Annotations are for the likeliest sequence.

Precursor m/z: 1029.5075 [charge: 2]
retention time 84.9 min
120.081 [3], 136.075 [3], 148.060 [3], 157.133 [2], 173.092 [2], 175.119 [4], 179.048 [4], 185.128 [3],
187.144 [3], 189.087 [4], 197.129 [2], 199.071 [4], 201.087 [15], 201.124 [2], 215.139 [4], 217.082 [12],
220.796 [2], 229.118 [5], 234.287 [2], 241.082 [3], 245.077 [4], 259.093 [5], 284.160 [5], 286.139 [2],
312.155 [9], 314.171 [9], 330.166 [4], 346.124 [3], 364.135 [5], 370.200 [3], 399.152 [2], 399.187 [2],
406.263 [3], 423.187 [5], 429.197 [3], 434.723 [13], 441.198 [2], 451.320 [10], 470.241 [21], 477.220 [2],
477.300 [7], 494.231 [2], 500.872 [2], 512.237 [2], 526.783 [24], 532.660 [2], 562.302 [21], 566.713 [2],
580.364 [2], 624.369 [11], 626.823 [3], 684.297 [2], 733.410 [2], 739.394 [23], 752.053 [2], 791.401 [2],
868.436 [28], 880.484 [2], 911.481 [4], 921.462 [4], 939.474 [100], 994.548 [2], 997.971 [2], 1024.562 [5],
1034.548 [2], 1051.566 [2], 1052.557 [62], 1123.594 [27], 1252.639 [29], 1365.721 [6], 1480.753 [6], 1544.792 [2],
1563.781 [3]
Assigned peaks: 148.06 is y1; 364.14 is y3; 477.22 is y4; 406.26 is b1; 477.30 is b2; 624.37 is b3; 739.39 is b4; 868.44 is b5; 939.47 is b6; 1052.56 is b7; 1123.59 is b8; 1252.64 is b9; 1365.72 is b10; 1480.75 is b11; 259.09 is y2-H2O; 346.12 is y3-H2O; 921.46 is b6-H2O; 1034.55 is b7-H2O; 1563.78 is b12-H2O; 911.48 is a6; 1024.56 is a7; 157.13 is int(AI-CO); 173.09 is int(EA-CO); 185.13 is int(AI); 187.14 is int(TL-CO); 189.09 is int(DT-CO); 197.13 is int(TL-H2O); 199.07 is int(DT-H2O); 201.09 is int(EA); 201.12 is int(LS); 215.14 is int(TL); 217.08 is int(DT); 229.12 is int(LD); 245.08 is int(DE); 312.16 is int(LDT-H2O); 314.17 is int(EAI); 330.17 is int(LDT); 429.20 is int(DEAI); 120.08 is imm F
Top hit: (tmtpro)-TAFDEAIAELDTLSEE, probability 99%
PTMs: a TMTpro tag on the N-terminus
Elemental formula: C83[13C]7H141N17[15N]2O35
Precursor mass error: -0.4 ppm
Intensity explained: 73%
Bond coverage: 14 of 15
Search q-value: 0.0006
Protein match: 14-3-3 protein zeta/delta (Ywhaz, P63101)
Organism: Mus musculus
Observed mass: 2057.000 Da

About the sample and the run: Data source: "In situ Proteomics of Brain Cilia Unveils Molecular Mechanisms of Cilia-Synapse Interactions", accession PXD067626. The sample under study is from Mus musculus. Recorded for this sample: extract: streptavidin-enriched biotinylated proteins; fraction: fraction 3. Proteins were subjected to digestion with trypsin. Frag. method: HCD.